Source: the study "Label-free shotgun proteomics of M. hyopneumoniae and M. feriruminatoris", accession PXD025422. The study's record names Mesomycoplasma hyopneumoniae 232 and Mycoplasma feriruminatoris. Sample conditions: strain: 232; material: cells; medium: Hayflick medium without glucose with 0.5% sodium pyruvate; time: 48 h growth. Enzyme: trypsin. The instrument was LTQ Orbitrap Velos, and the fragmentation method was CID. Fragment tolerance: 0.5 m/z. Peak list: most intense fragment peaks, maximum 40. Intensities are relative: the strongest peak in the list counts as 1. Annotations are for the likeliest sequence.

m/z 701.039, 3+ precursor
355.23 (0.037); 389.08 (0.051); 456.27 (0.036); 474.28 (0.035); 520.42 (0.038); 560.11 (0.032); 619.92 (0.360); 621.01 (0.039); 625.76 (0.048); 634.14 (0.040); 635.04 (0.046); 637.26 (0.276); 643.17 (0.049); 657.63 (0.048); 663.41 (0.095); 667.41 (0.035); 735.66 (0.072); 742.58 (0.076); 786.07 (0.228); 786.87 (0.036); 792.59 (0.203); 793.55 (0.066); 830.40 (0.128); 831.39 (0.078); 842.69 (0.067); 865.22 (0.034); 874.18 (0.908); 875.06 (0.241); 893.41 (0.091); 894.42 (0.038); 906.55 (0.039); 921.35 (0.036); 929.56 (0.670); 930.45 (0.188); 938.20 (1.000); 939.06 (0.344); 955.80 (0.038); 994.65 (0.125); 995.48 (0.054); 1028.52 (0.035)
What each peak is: 456.27 is y4, 830.40 is y7 +FNI, 929.56 is y8 +V, 1028.52 is y9 +V, 735.66 is y13++, 792.59 is y14++ +N, 874.18 is y15++ +Y, 938.20 is y16++ +Q, 994.65 is y17++ +L, 663.41 is y17+++, 355.23 is b3 +ILQ, 831.39 is y7 iso1, 930.45 is y8 iso1
Leading candidate: ILQYNLAQEVVFNIHGDK
Probability: 0.99
Close rivals: nothing close
Chemical formula: C96H149N25O28; Calculated mass: 2100.1004 Da; Intensity explained: 59%; Backbone bonds with an ion: 9 of 17; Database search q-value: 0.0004; From protein: Tyrosine--tRNA ligase (tyrS, Q601Y5); Location: 291-308; Organism: Mesomycoplasma hyopneumoniae